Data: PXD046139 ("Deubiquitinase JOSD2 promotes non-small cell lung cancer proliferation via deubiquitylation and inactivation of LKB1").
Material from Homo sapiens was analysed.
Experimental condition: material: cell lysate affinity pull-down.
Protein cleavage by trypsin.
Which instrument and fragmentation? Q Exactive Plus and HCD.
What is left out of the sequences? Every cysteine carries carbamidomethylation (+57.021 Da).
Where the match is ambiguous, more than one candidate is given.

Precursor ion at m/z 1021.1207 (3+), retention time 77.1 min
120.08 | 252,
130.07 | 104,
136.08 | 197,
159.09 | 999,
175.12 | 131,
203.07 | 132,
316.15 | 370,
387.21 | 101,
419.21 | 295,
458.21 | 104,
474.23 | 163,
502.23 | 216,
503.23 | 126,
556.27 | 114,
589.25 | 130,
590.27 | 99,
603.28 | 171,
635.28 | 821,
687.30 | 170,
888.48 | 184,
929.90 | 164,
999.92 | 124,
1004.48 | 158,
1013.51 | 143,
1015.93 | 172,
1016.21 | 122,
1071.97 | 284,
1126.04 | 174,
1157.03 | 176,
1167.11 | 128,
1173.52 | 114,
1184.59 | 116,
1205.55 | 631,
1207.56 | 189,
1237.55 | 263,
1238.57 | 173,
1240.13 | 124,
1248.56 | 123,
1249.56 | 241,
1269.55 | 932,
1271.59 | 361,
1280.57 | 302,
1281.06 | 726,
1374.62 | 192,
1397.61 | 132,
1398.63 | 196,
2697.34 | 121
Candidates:
- SDLWSCGITAIEMAEGAPPLCDMHPM[+15.9949]R	probable
Chemical formula: C128H201N35O42S5 | Precursor error: +4.3 ppm | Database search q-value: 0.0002 | From protein: Mitogen-activated protein kinase kinase kinase kinase 4 (MAP4K4, O95819) | Residues: 214-240 | Taxon: Homo sapiens | Observed mass: 3060.340 Da
Assigned peaks: 175.12 is y1, 419.21 is y3, 556.27 is y4, 687.30 is y5, 1269.55 is y10, 635.28 is y10(2+), 1397.61 is y12, 1071.97 is y19(2+), 1157.03 is y21(2+), 1280.57 is y23(2+), 203.07 is b2, 316.15 is b3, 502.23 is b4, 589.25 is b5, 1205.55 is y10-CH4SO, 603.28 is y10-CH4SO(2+), 1248.56 is y23-CH4SO(2+), 474.23 is a4, 387.21 is int LWS, 159.09 is W immonium, 1281.06 is y23(2+) isotope